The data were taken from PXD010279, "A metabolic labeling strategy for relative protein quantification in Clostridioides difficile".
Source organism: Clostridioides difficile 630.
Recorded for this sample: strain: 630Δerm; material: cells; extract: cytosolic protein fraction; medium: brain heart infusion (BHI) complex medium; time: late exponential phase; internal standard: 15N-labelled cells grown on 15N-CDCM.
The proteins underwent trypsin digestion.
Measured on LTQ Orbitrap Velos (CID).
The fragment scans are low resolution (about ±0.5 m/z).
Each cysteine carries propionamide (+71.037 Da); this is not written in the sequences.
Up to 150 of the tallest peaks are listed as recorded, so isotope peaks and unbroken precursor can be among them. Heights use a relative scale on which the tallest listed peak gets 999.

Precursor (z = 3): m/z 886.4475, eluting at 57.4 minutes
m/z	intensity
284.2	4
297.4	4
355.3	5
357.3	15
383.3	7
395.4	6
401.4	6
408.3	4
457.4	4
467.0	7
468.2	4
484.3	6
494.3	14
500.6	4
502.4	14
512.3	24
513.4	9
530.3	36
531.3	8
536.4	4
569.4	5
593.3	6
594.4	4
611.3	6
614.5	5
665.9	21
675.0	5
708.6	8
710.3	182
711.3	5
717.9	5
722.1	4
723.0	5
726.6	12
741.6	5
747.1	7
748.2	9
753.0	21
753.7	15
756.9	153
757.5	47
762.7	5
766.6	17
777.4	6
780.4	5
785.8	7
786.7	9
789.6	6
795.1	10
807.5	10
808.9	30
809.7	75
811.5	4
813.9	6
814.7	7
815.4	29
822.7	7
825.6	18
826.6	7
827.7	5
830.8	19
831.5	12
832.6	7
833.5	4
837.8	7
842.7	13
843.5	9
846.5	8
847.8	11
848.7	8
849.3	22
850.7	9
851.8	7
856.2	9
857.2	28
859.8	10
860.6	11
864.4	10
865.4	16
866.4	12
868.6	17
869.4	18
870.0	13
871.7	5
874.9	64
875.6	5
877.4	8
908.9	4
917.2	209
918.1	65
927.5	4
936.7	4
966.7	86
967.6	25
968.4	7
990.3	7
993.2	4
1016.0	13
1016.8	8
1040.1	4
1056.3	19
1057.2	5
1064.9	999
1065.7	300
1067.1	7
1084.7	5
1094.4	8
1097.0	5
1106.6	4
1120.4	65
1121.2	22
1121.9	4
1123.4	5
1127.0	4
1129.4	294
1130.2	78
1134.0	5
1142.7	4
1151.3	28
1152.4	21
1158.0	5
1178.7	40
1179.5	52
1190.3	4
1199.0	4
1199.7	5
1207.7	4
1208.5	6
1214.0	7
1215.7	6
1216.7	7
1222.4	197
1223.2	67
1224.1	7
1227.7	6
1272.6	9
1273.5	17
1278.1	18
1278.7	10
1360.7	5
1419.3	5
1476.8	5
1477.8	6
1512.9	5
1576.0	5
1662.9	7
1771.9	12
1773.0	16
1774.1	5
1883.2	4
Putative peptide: LTSVEPVVGDESNPYALREEDLPK
Match confidence: 99%
PTMs: none; Bond coverage: 8 of 23; Protein match: Radical SAM-family protein (CD630_27490, Q183I6); Location: 278-301; Taxon: Clostridioides difficile; Neutral mass: 2656.321 Da
Assignments: b5-H2O = 512.3, b5-H2O isotope = 513.4, b5 = 530.3, b5 isotope = 531.3, y11^2+ = 665.9, y19^3+ = 710.3, y20^3+ = 753.0, y13-H2O^2+ = 757.5, y22^3+ = 815.4, y16^2+ = 917.2, y17^2+ = 966.7, y19^2+ = 1064.9, y20^2+ = 1129.4, b21^2+ = 1151.3, y21^2+ = 1178.7, y22^2+ = 1222.4